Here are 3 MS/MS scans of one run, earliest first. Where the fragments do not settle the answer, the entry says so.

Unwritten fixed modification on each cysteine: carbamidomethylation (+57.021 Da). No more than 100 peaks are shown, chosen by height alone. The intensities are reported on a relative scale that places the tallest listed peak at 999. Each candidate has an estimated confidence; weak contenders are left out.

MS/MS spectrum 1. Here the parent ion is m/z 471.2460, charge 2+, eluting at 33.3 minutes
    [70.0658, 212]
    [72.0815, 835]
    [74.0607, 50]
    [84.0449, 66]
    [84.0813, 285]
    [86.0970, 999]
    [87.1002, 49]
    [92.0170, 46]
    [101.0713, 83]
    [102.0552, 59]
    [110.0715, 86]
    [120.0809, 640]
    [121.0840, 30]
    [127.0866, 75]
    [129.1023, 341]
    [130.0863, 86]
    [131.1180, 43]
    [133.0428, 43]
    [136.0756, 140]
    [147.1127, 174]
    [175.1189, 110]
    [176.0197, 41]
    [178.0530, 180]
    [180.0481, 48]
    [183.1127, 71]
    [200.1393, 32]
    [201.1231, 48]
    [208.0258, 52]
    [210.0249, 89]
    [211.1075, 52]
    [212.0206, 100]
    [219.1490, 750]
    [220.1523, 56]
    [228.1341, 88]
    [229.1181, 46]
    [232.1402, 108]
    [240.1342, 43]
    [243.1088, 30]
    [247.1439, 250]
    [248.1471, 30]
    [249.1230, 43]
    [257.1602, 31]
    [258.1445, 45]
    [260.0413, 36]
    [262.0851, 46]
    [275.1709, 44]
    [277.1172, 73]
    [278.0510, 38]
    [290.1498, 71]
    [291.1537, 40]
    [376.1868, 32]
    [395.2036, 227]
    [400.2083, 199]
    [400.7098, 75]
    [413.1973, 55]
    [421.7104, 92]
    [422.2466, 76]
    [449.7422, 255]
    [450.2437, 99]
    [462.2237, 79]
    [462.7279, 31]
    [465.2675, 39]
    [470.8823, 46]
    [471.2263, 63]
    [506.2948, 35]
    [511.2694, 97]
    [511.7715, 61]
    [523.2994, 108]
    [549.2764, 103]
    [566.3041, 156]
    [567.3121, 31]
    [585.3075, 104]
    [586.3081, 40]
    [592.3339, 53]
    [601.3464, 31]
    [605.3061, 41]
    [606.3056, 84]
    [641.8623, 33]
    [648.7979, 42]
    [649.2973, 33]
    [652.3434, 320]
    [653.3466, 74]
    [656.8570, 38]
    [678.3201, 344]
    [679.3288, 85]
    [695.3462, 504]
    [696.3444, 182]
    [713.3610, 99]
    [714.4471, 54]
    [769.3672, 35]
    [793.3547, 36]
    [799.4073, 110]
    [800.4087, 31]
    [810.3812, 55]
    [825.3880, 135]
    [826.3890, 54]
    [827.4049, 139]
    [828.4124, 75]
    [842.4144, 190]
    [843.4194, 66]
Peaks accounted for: 175.1189 y1, 232.1402 y2, 395.2036 y3, 566.3041 y4, 695.3462 y5, 842.4144 y6, 421.7104 y6^2, 247.1439 b2, 376.1868 b3, 549.2764 y4-NH3, 678.3201 y5-NH3, 825.3880 y6-NH3, 413.1973 y6-NH3^2, 219.1490 a2, 249.1230 int FE-CO, 277.1172 int FE, 72.0815 imm. V, 84.0449 imm. E-H2O, 102.0552 imm. E, 120.0809 imm. F, 136.0756 imm. Y, 121.0840 imm. F M+1, 220.1523 a2 M+1, 248.1471 b2 M+1, 567.3121 y4 M+1, 679.3288 y5-NH3 M+1, 696.3444 y5 M+1, 826.3890 y6-NH3 M+1, 843.4194 y6 M+1
Assignment: VFEK[+43.0058]YGR (confidence 0.90)
Precursor error: +0.8 ppm | Explained intensity: 45%

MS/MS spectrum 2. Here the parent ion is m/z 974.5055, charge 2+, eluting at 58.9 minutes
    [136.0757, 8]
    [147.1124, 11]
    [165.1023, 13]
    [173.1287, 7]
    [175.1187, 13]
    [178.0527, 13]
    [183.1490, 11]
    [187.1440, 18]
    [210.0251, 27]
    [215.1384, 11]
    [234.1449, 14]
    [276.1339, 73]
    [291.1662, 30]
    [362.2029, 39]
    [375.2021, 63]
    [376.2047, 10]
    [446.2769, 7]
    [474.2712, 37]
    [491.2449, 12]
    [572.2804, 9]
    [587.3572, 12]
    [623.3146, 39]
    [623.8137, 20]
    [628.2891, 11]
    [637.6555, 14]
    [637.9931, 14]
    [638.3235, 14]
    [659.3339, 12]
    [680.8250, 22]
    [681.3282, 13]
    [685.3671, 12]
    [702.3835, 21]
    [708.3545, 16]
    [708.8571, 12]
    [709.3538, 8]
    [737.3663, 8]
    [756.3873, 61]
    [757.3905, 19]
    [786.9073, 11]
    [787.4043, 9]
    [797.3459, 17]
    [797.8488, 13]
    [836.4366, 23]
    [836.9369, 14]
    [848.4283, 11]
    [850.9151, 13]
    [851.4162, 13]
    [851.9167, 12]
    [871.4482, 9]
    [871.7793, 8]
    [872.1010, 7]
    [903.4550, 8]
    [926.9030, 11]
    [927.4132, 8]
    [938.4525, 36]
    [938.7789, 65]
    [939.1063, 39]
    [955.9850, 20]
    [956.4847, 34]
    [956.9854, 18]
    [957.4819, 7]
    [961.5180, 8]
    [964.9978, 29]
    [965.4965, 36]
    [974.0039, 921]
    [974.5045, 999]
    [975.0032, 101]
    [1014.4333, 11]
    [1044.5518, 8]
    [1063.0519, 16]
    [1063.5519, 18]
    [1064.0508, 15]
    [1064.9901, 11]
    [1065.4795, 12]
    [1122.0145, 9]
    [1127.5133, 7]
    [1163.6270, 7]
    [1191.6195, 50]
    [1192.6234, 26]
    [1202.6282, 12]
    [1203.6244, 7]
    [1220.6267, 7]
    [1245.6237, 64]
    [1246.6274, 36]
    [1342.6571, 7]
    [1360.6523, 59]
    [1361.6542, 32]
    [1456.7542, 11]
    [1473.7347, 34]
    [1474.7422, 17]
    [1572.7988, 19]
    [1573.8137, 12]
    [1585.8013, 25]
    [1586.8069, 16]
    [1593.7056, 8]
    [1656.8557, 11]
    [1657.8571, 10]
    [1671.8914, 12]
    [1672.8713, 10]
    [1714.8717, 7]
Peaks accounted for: 147.1124 y1, 234.1449 y2, 291.1662 y3, 362.2029 y4, 491.2449 y5, 659.3339 y7, 756.3873 y8, 903.4550 y9, 1245.6237 y12, 623.3146 y12^2, 1360.6523 y13, 680.8250 y13^2, 1473.7347 y14, 737.3663 y14^2, 1572.7988 y15, 786.9073 y15^2, 1671.8914 y16, 836.4366 y16^2, 276.1339 b2, 375.2021 b3, 474.2712 b4, 587.3572 b5, 702.3835 b6, 1044.5518 b9, 1191.6195 b10, 1456.7542 b13, 1585.8013 b14, 1656.8557 b15, 1342.6571 y13-H2O, 848.4283 b16-H2O^2, 446.2769 a4, 1163.6270 a10, 964.9978 p-H2O^2, 974.0039 p^2, 376.2047 b3 M+1, 623.8137 y12^2 M+1, 681.3282 y13^2 M+1, 757.3905 y8 M+1, 787.4043 y15^2 M+1, 836.9369 y16^2 M+1, 965.4965 p-H2O^2 M+1, 974.5045 p^2 M+1, 975.0032 p^2 M+2, 1192.6234 b10 M+1, 1246.6274 y12 M+1, 1361.6542 y13 M+1, 1474.7422 y14 M+1, 1573.8137 y15 M+1, 1586.8069 b14 M+1, 1657.8571 b15 M+1
Assignment: FQVVIN[+0.9840]GREFPPAEAGSK with an M+1 precursor (confidence 0.90)
Explained intensity: 81%

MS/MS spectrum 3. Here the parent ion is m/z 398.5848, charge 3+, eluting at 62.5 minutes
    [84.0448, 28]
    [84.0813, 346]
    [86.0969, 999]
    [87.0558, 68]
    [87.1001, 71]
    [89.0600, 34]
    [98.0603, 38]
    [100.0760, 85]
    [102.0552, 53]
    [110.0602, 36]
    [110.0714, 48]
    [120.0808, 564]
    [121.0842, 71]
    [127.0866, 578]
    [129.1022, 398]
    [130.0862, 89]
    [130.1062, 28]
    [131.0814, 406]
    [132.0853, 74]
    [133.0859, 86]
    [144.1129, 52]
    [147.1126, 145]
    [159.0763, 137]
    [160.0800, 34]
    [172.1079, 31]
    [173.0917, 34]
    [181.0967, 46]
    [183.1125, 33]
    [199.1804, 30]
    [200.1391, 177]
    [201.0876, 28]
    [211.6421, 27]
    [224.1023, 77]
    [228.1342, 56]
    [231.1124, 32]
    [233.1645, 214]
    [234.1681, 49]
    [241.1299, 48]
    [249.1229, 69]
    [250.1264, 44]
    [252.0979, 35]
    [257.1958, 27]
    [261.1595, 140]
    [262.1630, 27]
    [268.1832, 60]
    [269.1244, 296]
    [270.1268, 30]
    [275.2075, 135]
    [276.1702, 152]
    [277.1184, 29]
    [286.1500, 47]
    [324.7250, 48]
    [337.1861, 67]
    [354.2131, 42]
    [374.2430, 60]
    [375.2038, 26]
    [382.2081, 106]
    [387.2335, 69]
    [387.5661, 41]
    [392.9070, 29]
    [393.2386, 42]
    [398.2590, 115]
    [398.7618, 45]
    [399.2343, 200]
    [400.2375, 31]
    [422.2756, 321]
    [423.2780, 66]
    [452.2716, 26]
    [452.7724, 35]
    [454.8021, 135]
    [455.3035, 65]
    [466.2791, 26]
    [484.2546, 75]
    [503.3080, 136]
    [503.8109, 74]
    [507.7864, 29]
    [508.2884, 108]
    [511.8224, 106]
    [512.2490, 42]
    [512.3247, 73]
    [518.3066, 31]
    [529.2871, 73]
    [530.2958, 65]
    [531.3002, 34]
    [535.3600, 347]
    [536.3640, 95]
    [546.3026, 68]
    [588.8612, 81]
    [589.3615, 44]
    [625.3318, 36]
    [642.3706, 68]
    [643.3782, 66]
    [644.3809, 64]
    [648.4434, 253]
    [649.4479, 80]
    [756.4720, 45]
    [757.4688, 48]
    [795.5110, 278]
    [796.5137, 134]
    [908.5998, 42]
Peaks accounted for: 147.1126 y1, 275.2075 y2, 422.2756 y3, 211.6421 y3^2, 535.3600 y4, 268.1832 y4^2, 648.4434 y5, 324.7250 y5^2, 795.5110 y6, 908.5998 y7, 454.8021 y7^2, 511.8224 y8^2, 286.1500 b2, 546.3026 b4, 129.1022 y1-H2O, 130.0862 y1-NH3, 257.1958 y2-H2O, 503.3080 y8-NH3^2, 269.1244 b2-NH3, 382.2081 b3-NH3, 144.1129 a1, 518.3066 a4, 392.9070 p-NH3^3, 200.1391 int NI-CO, 228.1342 int NI, 233.1645 int IF-CO, 261.1595 int IF, 276.1702 int FK, 374.2430 int IFL, 375.2038 int NIF, 84.0813 imm. K-NH3, 86.0969 imm. L/I, 87.0558 imm. N, 120.0808 imm. F, 87.1001 imm. L/I M+1, 121.0842 imm. F M+1, 130.1062 y1-H2O M+1, 234.1681 int IF-CO M+1, 262.1630 int IF M+1, 270.1268 b2-NH3 M+1, 393.2386 p-NH3^3 M+1, 423.2780 y3 M+1, 455.3035 y7^2 M+1, 503.8109 y8-NH3^2 M+1, 512.3247 y8^2 M+1, 536.3640 y4 M+1, 649.4479 y5 M+1, 796.5137 y6 M+1
Assignment: K[+43.0058]NIFLLFKK (confidence 0.65) or [+43.0058]-KNIFLLFKK (confidence 0.25)
The fragments leave the site open.

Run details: Sample organism: Homo sapiens. Protease: trypsin. Instrument: Q Exactive, HCD.